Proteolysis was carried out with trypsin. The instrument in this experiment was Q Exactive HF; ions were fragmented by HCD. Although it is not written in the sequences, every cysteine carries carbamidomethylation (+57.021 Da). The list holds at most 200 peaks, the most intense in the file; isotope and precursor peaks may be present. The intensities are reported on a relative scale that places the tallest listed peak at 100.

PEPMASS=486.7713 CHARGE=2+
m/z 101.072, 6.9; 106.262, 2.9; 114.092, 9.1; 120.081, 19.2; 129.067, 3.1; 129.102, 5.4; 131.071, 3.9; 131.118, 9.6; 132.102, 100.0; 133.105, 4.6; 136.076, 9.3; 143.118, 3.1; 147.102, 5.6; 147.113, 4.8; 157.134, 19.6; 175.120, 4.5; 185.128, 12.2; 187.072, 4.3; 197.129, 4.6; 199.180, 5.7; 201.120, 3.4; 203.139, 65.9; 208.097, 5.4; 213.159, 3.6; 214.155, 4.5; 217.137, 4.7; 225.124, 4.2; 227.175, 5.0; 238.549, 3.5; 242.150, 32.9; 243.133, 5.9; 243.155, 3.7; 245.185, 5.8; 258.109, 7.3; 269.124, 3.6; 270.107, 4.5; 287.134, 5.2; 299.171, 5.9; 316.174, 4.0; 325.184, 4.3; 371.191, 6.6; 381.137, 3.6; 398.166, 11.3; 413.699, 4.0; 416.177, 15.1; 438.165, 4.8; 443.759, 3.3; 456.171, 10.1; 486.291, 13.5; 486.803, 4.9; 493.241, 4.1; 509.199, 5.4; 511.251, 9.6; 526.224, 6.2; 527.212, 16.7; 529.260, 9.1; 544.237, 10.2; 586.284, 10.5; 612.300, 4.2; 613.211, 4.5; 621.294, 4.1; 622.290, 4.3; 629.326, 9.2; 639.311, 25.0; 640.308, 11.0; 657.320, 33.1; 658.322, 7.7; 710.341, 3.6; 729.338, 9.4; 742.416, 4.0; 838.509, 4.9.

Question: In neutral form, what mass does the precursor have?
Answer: The value is 971.528 Da, the product of (m/z − 1.00728) and 2.

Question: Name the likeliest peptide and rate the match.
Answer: IQGTEGALAL (99%)

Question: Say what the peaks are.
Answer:
m/z 101.072: imm. Q
m/z 114.092: y1-H2O+
m/z 129.067: int(GA)
m/z 132.102: y1+
m/z 133.105: y1+ 13C
m/z 185.128: y2-H2O+
m/z 187.072: int(EG)
m/z 203.139: y2+
m/z 214.155: a2+
m/z 225.124: b2-NH3+
m/z 242.150: b2+
m/z 243.155: b2+ 13C
m/z 258.109: int(EGA)
m/z 269.124: int(QGT-H2O)
m/z 287.134: int(QGT)
m/z 299.171: b3+
m/z 371.191: int(EGAL)
m/z 416.177: int(QGTE)
m/z 511.251: b5-H2O+
m/z 529.260: b5+
m/z 586.284: b6+
m/z 629.326: a7+
m/z 639.311: b7-H2O+
m/z 657.320: b7+
m/z 658.322: b7+ 13C

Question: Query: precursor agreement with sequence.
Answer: Computed m/z 486.7717, giving -0.7 ppm error.

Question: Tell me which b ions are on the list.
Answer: b2, b3, b5, b6 and b7.

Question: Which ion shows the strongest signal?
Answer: m/z 132.102 is assigned as y1+, that is, the last residue (L), charge 1+.

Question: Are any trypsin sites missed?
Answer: The peptide contains none.